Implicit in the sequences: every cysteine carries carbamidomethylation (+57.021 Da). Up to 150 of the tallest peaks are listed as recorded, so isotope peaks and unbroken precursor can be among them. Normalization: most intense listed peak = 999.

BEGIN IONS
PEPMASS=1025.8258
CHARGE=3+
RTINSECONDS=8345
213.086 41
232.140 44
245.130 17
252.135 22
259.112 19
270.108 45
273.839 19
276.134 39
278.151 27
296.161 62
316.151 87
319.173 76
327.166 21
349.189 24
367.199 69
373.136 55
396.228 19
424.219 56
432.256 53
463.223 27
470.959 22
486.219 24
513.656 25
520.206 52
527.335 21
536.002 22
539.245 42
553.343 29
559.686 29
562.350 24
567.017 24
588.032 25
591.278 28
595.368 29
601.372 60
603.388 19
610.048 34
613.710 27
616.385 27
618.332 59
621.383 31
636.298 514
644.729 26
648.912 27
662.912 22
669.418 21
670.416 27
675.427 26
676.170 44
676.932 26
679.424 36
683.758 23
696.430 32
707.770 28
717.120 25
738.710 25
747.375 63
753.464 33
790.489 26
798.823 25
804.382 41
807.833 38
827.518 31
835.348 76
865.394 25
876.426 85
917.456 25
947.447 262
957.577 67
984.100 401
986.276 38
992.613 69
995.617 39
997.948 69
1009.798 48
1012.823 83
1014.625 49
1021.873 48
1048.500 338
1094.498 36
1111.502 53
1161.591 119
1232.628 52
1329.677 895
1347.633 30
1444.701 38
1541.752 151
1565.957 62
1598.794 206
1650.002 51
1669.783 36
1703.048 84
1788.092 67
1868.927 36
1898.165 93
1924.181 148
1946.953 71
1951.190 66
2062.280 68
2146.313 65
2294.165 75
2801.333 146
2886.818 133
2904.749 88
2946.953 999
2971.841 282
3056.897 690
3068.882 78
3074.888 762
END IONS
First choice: SDLFQEDLYPPTAGPDPALTAEEWLSGR
Probability: 0.99
Competing matches: none in contention
PTMs: none
Chemical formula: C138H203N33O47
Error: +1.5 ppm
Share of listed intensity explained: 32%
Bonds covered: 19 of 27
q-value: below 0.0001
Source protein: Coronin-1A (Coro1a, Q91ZN1)
Organism: Rattus norvegicus
Precursor neutral mass: 3074.456 Da
Annotation: 232.140 y2, 319.173 y3, 432.256 y4, 618.332 y5, 747.375 y6, 876.426 y7, 947.447 y8, 1048.500 y9, 1161.591 y10, 1232.628 y11, 1329.677 y12, 1444.701 y13, 1541.752 y14, 1598.794 y15, 316.151 b3, 463.223 b4, 591.278 b5, 835.348 b7, 1111.502 b9, 1946.953 y19-H2O, 270.108 int. GPD, 278.151 int. PPT-H2O, 296.161 int. PPT, 327.166 int. PTAG, 367.199 int. PPTA, 373.136 int. QED, 424.219 int. PPTAG, 486.219 int. QEDL, 520.206 int. FQED, 539.245 int. PTAGPD

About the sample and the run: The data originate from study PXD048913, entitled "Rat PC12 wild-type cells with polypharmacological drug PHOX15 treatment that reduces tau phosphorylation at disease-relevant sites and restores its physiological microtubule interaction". In terms of species, the sample is from Rattus norvegicus. The proteins had been digested by trypsin. Spectrometer: Q Exactive.